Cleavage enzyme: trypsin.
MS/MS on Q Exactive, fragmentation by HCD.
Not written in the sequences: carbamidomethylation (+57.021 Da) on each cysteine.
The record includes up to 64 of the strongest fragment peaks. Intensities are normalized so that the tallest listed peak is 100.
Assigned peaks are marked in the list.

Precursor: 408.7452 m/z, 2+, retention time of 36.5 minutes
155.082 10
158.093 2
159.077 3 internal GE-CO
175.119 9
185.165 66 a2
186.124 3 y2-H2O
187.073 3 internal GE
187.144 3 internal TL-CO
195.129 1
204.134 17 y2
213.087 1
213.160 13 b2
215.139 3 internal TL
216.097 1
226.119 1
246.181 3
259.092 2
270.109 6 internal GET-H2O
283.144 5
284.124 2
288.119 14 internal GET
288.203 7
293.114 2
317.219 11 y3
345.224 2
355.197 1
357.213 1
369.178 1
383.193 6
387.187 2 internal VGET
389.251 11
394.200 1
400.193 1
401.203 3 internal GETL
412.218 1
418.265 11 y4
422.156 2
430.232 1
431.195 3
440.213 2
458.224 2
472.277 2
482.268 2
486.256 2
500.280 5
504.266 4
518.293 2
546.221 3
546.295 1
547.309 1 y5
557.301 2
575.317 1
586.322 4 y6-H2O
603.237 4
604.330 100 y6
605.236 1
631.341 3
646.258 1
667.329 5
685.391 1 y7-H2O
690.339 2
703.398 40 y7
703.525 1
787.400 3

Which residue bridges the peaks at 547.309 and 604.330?
Gap of 57.021 observed, consistent with residue mass 57.021 for glycine (G).

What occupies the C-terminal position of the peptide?
Lysine [K].

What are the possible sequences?
IVGETLGK 0.99

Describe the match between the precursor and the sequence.
Calculation gives m/z 408.7449, hence an error of +0.7 ppm.

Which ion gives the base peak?
The annotation at m/z 604.330 is y6, which stands for the last 6 residues (GETLGK), charge 1+.

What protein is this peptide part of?
Type 2 topoisomerase subunit A (gyrA, O67108), residues 68 to 75.